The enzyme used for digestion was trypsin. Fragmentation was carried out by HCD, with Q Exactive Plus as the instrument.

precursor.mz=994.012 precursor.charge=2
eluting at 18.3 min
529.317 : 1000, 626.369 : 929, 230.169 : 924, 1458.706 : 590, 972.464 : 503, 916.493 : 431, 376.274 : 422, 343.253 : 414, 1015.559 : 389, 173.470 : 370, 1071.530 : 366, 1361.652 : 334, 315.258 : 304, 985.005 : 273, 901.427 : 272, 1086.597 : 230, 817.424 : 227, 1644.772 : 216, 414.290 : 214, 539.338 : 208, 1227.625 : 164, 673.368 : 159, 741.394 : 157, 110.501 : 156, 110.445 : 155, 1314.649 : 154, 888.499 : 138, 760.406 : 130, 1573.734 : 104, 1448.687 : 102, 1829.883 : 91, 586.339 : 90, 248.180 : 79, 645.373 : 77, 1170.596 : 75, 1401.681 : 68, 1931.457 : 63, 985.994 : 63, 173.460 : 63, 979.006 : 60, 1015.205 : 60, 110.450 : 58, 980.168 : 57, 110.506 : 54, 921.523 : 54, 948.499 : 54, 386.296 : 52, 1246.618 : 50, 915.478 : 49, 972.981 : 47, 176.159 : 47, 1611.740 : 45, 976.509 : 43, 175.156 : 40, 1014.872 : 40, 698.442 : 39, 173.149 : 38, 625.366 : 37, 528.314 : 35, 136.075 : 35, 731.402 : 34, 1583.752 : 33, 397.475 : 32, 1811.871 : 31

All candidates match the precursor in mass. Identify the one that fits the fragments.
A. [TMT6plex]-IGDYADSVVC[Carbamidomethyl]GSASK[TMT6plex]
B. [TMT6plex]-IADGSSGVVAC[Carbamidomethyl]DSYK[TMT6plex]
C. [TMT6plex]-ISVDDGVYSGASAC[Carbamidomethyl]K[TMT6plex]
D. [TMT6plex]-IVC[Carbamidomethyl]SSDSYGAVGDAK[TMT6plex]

Pick B, [TMT6plex]-IADGSSGVVAC[Carbamidomethyl]DSYK[TMT6plex]. Matched b and y ions per candidate: 4 for A, 28 for B, 4 for C and 4 for D.

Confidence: 99%
Labelled peaks:
m/z 136.075: Imm-Y
m/z 230.169: cleaved tag
m/z 315.258: a1
m/z 343.253: b1
m/z 376.274: y1
m/z 386.296: a2
m/z 414.290: b2
m/z 529.317: b3
m/z 539.338: y2
m/z 586.339: b4
m/z 626.369: y3
m/z 645.373: a5
m/z 673.368: b5
m/z 741.394: y4
m/z 760.406: b6
m/z 817.424: b7
m/z 888.499: a8
m/z 901.427: y5
m/z 916.493: b8
m/z 972.464: y6
m/z 985.005: precursor-H2O^2
m/z 1015.559: b9
m/z 1071.530: y7
m/z 1086.597: b10
m/z 1170.596: y8
m/z 1227.625: y9
m/z 1246.618: b11
m/z 1314.649: y10
m/z 1361.652: b12
m/z 1401.681: y11
m/z 1448.687: b13
m/z 1458.706: y12
m/z 1573.734: y13
m/z 1583.752: a14
m/z 1611.740: b14
m/z 1644.772: y14